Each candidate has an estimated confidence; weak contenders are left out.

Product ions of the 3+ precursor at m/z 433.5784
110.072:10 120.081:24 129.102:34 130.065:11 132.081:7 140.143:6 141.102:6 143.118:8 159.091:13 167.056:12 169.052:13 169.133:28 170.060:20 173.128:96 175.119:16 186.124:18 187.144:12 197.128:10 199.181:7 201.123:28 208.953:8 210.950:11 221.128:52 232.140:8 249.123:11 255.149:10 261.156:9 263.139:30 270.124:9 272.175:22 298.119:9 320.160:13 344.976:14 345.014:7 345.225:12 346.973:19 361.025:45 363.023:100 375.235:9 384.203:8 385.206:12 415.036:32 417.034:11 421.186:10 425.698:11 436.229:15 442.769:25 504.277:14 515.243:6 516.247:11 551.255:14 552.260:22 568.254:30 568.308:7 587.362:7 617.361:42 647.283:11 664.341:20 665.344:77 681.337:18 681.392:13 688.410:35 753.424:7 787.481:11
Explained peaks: y1 (175.119); y2 (232.140); y3 (345.225); y4 (587.362); y5 (688.410); y6 (787.481); y7²⁺ (442.769); b2-H2O (298.119); Imm-W (159.091)
Plausible peptides:
#1 EWVPVTK[GG]LGR	probable
Modifications: a diglycine remnant of ubiquitin on K7
Formula: C59H95N17O16
Precursor mass error: -0.7 ppm
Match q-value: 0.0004
Protein's organism: Phaffia rhodozyma
Apparently also in the isolation window: WIFC[Carbamidomethyl]GGK (2+, m/z 434.21): y3 (261.156); y4 (421.186); y5 (568.254); y6 (681.337)

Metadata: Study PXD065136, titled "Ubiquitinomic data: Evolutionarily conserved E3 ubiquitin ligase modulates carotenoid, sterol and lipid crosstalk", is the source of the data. Derived from Phaffia rhodozyma. The sample: strain: CBS 6938; genotype: wild type; material: cells; time: 12 h culture; extract: K-ε-GG ubiquitin remnant peptide enrichment. Peptides were generated by digestion with trypsin. Mass spectrometer Q Exactive HF-X, fragmentation HCD.